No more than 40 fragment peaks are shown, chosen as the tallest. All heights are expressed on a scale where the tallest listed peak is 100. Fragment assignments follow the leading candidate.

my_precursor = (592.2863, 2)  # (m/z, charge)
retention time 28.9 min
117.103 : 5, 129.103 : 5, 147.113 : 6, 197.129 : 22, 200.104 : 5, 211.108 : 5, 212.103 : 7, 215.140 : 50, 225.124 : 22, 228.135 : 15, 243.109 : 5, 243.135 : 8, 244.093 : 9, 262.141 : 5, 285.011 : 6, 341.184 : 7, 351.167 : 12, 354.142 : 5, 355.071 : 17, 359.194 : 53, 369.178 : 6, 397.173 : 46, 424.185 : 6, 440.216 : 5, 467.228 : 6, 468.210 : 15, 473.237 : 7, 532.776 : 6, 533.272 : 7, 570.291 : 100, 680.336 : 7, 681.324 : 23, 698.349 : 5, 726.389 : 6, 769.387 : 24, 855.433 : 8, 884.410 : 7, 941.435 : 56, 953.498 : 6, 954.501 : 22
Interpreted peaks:
147.11,y1 +K
262.14,y2 +D
359.19,y3 +P
473.24,y4 +N
570.29,y5 +P
698.35,y6 +Q
769.39,y7 +A
884.41,y8 +D
941.44,y9 +G
243.14,b2 +EL
129.10,y1-H2O
341.18,y3-H2O
680.34,y6-H2O
681.32,y6-NH3
225.12,b2-H2O
397.17,b4-H2O
468.21,b5-H2O
215.14,a2
200.10,int(AQ)
212.10,int(PN)
244.09,int(GDA)
424.19,int(PNPD)
Best match: ELGDAQPNPDK 0.99
Modified residues: none
Calculated monoisotopic mass: 1182.5517 Da
Error: +5.4 ppm
Precursor neutral mass: 1182.558 Da
Order not shown by the fragments: E1-L2

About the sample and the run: The sample was taken from Homo sapiens. The data were collected using HCD fragmentation.